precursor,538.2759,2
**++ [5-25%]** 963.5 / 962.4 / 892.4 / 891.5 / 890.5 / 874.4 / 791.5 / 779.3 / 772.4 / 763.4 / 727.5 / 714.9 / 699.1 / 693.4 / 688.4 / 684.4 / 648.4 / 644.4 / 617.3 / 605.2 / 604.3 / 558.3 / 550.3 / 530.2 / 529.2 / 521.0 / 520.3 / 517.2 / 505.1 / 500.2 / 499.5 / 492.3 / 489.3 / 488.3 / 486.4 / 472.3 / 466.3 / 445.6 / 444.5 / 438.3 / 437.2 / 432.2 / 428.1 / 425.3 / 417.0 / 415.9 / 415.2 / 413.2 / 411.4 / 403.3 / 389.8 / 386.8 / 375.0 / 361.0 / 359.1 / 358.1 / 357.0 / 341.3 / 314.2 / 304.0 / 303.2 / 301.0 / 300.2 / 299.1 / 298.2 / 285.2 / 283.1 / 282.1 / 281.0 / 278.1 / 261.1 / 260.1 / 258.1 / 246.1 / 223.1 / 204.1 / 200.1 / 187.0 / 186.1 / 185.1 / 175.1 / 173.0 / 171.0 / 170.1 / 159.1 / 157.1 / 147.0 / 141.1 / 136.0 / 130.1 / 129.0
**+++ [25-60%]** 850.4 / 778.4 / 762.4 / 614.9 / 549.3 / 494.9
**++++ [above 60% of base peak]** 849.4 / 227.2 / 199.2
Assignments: 849.4: y8 | 199.2: a2 | 227.2: b2 | 778.4: y7 | 850.4: y8 13C | 604.3: y6 | 432.2: y4 | 779.3: y7 13C | 962.4: y9 | 644.4: b6 | 147.0: y1 | 298.2: b3 | 389.8: y7^2+ | 425.3: y8^2+ | 605.2: y6 13C | 204.1: y2 | 472.3: b4 | 963.5: y9 13C | 415.2: y4-NH3
Candidate: LLAC(pam)GDVEGK
Confidence: 90%
Elemental formula: C45H78N12O16S
Calculated mass: 1074.5379 Da
Error: -0.6 ppm
Intensity explained: 33%
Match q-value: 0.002
Protein match: CWF19-like protein 1 (CWF19L1, Q69YN2)
Taxon: Homo sapiens
Measured neutral mass: 1074.537 Da

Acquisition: Species of origin: Homo sapiens. The sample: strain: HEK293T; material: cells; treatment: biotin; extract: streptavidin pull-down of biotinylated proteins. Cleaved with trypsin. The instrument in this experiment was Orbitrap Fusion; ions were fragmented by HCD. Low-resolution MS/MS; allow 0.5 m/z on fragment masses.